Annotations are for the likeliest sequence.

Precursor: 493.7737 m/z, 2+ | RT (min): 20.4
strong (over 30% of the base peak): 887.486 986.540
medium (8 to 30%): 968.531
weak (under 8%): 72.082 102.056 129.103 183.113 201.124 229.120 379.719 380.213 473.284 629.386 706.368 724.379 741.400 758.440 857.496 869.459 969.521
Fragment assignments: 72.082 [immonium V], 102.056 [a1], 201.124 [a2], 229.120 [b2], 379.719 [y6(2+)], 473.284 [y4], 629.386 [y5], 724.379 [b6-NH3], 741.400 [b6], 758.440 [y6], 857.496 [y7], 869.459 [b7], 986.540 [p]
Call: EVERARQV (confidence 0.99)
Modifications: none
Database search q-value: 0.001
Source protein: Plectin (PLEC, Q15149)
Location: 1693-1700
Organism: Homo sapiens
Neutral mass: 985.533 Da

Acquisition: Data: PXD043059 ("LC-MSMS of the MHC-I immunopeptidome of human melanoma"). Species: Homo sapiens. The sample: extract: MHC class I immunoprecipitated peptides. The peptides were not produced by a protease digestion step. Data were collected on orbitrap.